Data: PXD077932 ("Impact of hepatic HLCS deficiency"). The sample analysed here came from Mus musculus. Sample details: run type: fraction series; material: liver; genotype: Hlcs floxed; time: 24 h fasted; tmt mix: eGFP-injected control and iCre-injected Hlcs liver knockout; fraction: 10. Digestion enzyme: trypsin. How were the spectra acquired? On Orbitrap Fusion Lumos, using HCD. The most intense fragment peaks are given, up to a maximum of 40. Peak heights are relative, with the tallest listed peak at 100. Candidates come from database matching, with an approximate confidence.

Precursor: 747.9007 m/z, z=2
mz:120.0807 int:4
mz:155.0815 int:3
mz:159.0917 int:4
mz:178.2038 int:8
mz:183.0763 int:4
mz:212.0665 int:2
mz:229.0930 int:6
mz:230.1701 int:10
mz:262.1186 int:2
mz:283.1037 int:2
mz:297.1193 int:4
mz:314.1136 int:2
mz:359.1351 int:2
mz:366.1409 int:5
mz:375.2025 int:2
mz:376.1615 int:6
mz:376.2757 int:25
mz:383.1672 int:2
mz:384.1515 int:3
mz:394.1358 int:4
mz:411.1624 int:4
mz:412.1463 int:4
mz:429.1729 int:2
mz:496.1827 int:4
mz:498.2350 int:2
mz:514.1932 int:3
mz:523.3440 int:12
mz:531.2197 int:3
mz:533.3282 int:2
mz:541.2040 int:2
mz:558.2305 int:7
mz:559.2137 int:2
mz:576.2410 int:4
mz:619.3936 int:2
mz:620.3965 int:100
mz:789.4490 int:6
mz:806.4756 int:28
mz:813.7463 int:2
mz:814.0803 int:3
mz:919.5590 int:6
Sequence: EANNFLWPFK[+229.1629] - near certain, 99%
Mods: a TMT 6/10/11-plex tag on K10; Monoisotopic mass: 1493.7870 Da; Bond coverage: 6 of 9; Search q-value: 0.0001
What each peak is: 120.0807: imm. F | 159.0917: imm. W | 183.0763: b2-H2O | 229.0930: NN internal | 230.1701: intact tag | 262.1186: NF internal | 297.1193: b3-H2O | 375.2025: NFL internal | 376.1615: NNF internal | 376.2757: y1 | 411.1624: b4-H2O | 412.1463: b4-NH3 | 429.1729: b4 | 523.3440: y2 | 558.2305: b5-H2O | 559.2137: b5-NH3 | 576.2410: b5 | 620.3965: y3 | 789.4490: y4-NH3 | 806.4756: y4 | 919.5590: y5